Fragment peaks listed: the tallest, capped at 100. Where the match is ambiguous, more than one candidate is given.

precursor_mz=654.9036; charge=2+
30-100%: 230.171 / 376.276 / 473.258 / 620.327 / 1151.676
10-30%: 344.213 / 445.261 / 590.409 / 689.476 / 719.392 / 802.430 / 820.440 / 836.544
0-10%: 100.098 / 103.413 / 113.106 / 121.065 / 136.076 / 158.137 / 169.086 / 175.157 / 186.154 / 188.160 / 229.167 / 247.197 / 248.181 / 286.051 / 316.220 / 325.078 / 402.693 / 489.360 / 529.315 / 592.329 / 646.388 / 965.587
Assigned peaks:
376.276,y1 +K[+229.1629]
489.360,y2 +L
590.409,y3 +T
689.476,y4 +V
836.544,y5 +F
965.587,y6 +E
344.213,b1 +[+229.1629]-N
473.258,b2 +E
620.327,b3 +F
719.392,b4 +V
820.440,b5 +T
802.430,b5-H2O
316.220,a1
445.261,a2
592.329,a3
646.388,prec-NH3++
230.171,intact tag
Top hit: [+229.1629]-NEFVTLK[+229.1629] (possible); else [+229.1629]-NEFVTIK[+229.1629] (possible)

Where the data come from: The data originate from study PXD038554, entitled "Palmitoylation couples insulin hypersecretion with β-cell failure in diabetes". The sample was obtained from Mus musculus. Experimental condition: material: pancreatic islets; extract: acyl-RAC palmitoylated protein enrichment. The proteins underwent trypsin digestion. Source instrument: Q Exactive HF.